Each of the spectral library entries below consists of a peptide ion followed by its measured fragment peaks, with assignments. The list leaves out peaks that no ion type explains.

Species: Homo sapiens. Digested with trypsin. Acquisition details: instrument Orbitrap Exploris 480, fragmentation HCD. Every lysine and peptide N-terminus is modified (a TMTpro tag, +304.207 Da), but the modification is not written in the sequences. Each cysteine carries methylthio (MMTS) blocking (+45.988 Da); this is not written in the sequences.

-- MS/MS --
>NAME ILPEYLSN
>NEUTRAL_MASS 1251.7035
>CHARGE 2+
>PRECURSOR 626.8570
mass/charge  Rel. Int.    annotation
136.076      100          imm Y
173.129      5            LS-28 internal
199.108      5            PE-28 internal
201.124      9            LS internal
203.066      25           y2-17
211.145      3            LP internal
220.093      32           y2
227.103      15           PE internal
305.214      19           cleaved tag
390.166      6            PEY internal
390.304      18           a1
418.299      68           b1
531.382      91           b2
729.484      12           a4
757.478      61           b4
892.547      9            a5
920.540      14           b5
Confidence in the match: 95%

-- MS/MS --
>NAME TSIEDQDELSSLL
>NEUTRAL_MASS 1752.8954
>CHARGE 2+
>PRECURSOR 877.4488
mass/charge  Rel. Int.    annotation
173.129      19           SI-28 internal
201.124      9            SI internal
215.139      5            IE-28 internal
217.082      6            ED-28 internal
225.124      6            IE-18 internal
227.066      18           ED-18 internal
243.134      4            IE internal
244.093      29           DQ internal
245.077      39           ED internal
245.186      13           y2
358.161      9            IED internal
359.120      26           DQD internal
406.263      16           b1
475.286      6            b2-18
488.163      7            EDQD internal
493.294      34           b2
578.384      12           a3
588.368      12           b3-18
606.379      84           b3
707.428      8            a4
735.421      100          b4
832.441      6            b5-18
850.449      45           b5
950.514      5            a6
960.499      4            b6-18
978.509      26           b6
1075.516     5            b7-18
1093.534     25           b7
1222.577     30           b8
Confidence in the match: 99%